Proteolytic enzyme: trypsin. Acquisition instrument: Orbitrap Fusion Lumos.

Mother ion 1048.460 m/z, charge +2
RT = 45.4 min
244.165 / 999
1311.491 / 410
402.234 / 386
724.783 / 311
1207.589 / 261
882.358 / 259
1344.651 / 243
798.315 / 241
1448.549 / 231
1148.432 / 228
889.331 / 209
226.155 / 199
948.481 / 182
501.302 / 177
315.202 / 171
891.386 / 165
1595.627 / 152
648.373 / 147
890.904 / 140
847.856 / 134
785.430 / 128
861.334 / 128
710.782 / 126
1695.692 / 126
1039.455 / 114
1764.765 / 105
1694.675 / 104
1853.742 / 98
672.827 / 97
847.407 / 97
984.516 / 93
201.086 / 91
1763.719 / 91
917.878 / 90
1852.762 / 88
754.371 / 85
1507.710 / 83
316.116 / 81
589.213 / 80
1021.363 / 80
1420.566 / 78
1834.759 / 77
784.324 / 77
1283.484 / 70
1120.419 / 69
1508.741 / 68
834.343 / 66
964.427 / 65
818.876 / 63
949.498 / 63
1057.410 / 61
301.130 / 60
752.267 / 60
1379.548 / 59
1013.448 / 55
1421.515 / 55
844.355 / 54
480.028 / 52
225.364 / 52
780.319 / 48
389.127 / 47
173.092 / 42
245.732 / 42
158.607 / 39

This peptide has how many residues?
18 residues in total.

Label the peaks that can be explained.
244.165  y2+
315.202  y3+
402.234  y4+
501.302  y5+
648.373  y6+
785.430  y7+
948.481  y8+
1207.589  y10+
1344.651  y11+
672.827  y11++
1507.710  y12+
754.371  y12++
818.876  y13++
847.407  y14++
890.904  y15++
201.086  b2+
316.116  b3+
589.213  b6+
752.267  b7+
889.331  b8+
1148.432  b10+
1311.491  b11+
1448.549  b12+
724.783  b12++
1595.627  b13+
798.315  b13++
1694.675  b14+
847.856  b14++
1852.762  b16+
226.155  y2-H2O+
1763.719  b15-H2O+
882.358  b15-H2O++
1834.759  b16-H2O+
917.878  b16-H2O++
173.092  a2+
861.334  a8+
1420.566  a12+
1039.455  p-H2O++
301.130  internal YH
389.127  internal EDSG
1695.692  b14+ isotope

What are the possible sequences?
AEDSGEYHC[Carbamidomethyl]VYHFVSAPK
How sure: firm